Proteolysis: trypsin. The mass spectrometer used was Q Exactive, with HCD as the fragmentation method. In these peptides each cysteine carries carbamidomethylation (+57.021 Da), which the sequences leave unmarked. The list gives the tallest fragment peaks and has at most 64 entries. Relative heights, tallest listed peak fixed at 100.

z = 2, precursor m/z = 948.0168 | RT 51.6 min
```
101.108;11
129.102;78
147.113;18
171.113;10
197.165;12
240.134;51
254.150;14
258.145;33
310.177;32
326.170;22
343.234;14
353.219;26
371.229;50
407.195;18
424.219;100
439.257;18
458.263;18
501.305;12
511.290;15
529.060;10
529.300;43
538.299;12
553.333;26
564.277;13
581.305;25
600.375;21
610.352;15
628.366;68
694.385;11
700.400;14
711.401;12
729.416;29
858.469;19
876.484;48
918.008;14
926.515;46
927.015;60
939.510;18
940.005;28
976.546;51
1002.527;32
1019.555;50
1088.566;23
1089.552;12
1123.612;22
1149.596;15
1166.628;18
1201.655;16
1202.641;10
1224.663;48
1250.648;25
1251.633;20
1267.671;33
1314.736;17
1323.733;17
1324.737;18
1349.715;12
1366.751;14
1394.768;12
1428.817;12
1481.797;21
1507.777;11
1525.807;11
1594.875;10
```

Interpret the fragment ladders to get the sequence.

Taking the precursor at m/z 948.0168 with its charge of 2+, we get a neutral mass of 1894.019 Da.

The y series goes from the C-terminus, and its starting value is water plus a proton (19.018):
y1 147.113: +128.095 = K
y2 310.177: +163.064 = Y
y3 424.219: +114.042 = N
y4 581.305: +157.086 = R(+0.98)
y5 694.385: +113.080 = L/I
y ion 1019.555: +325.170 = a gap that this step does not resolve
y ion 1166.628: +147.073 = F
y ion 1267.671: +101.043 = T
y ion 1366.751: +99.080 = V
What is left from the last y ion to MH+: 528.28 = a gap that this step does not resolve

From a start of one proton (1.007), the b ions read from the N-terminal end:
b2 258.145: +257.138 = a gap that may be E + K, or R + T (this step gives no order)
b3 371.229: +113.084 = L/I
b4 458.263: +87.034 = S
b5 529.300: +71.037 = A
b6 628.366: +99.066 = V
b7 729.416: +101.050 = T
b8 876.484: +147.068 = F
b10 1088.566: +212.082 = a gap that may be D + P (this step gives no order)
b11 1201.655: +113.089 = L/I
b12 1314.736: +113.081 = L/I

Together the steps give (257.138 Da)LSAVTF(212.082 Da)LLR[+0.9840]NYK, with each open stretch written as its mass. Read L as L or I.

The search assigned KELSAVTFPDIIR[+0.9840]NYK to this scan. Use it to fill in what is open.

Gap 257.138 -> KE (257.138)
Gap 212.082 -> PD (212.080)
Total: 1894.020 Da calculated, 1894.019 Da from the precursor.

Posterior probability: 90%
Matched peaks: 147.113 -> y1; 310.177 -> y2; 424.219 -> y3; 581.305 -> y4; 694.385 -> y5; 1019.555 -> y8; 1166.628 -> y9; 1267.671 -> y10; 1366.751 -> y11; 258.145 -> b2; 371.229 -> b3; 458.263 -> b4; 529.300 -> b5; 628.366 -> b6; 729.416 -> b7; 876.484 -> b8; 1088.566 -> b10; 1201.655 -> b11; 1314.736 -> b12; 129.102 -> y1-H2O; 407.195 -> y3-NH3; 564.277 -> y4-NH3; 1002.527 -> y8-NH3; 1149.596 -> y9-NH3; 1250.648 -> y10-NH3; 1349.715 -> y11-NH3; 1507.777 -> y13-NH3; 240.134 -> b2-H2O; 353.219 -> b3-H2O; 511.290 -> b5-H2O; 610.352 -> b6-H2O; 711.401 -> b7-H2O; 858.469 -> b8-H2O; 101.108 -> a1; 343.234 -> a3; 501.305 -> a5; 600.375 -> a6; 939.510 -> precursor-NH3²⁺; 171.113 -> int(AV); 326.170 -> int(PDI); 439.257 -> int(PDII); 940.005 -> precursor-NH3²⁺ M+1